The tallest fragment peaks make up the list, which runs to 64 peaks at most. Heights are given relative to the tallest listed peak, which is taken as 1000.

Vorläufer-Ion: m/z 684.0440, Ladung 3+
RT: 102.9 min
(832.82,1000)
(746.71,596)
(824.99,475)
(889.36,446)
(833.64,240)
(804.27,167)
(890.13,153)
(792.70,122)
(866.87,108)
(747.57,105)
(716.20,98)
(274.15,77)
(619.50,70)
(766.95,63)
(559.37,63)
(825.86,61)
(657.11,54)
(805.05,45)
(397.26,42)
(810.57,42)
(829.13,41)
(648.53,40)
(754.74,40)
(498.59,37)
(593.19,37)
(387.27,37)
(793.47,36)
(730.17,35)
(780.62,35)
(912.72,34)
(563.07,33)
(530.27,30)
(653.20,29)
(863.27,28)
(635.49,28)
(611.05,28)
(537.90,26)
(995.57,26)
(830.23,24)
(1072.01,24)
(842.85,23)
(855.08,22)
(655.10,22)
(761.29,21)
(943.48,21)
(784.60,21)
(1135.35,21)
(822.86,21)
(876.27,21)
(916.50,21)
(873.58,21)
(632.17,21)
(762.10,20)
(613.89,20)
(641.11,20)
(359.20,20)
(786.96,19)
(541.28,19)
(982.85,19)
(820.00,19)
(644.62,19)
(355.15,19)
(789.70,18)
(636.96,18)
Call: SGEIGDPVELGVIDPVAVKR
Confidence: probable
Formula: C90H152N24O30 | Theoretical neutral mass: 2049.1106 Da | Precursor mass error: -0.2 ppm | Matched intensity: 57% | Bonds covered: 7 of 19 | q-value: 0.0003
Peak labels: {"b3+": 274.15, "b4+": 387.27, "b6+": 559.37, "y12++": 648.53, "y14++": 746.71, "y7+": 784.60, "y15++": 804.27, "b17++": 824.99, "y16++": 832.82, "y17++": 889.36}

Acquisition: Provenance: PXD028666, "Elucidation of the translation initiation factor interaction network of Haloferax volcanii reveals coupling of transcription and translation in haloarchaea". The sample was prepared from Haloferax volcanii. enzyme=trypsin. Which instrument and fragmentation? LTQ Orbitrap Velos and CID. Fragment m/z values are accurate only to about 0.5.